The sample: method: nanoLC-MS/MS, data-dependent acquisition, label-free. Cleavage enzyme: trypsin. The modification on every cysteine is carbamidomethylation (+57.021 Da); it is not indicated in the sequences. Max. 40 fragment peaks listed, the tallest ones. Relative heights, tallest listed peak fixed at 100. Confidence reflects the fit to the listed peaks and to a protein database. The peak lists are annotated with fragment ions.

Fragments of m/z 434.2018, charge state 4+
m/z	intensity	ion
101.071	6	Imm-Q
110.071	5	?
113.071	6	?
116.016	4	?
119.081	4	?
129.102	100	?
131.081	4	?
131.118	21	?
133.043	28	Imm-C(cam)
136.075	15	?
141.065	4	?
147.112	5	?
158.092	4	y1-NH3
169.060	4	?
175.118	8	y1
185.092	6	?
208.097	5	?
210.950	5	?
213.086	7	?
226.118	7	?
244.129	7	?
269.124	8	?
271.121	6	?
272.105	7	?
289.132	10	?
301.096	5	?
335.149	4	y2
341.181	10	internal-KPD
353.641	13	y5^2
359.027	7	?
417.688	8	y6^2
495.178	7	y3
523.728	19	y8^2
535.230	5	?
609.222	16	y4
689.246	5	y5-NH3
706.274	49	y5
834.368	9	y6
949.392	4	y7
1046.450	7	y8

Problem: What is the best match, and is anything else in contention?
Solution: LQGTCKPDKPNCCR (very high, 99%)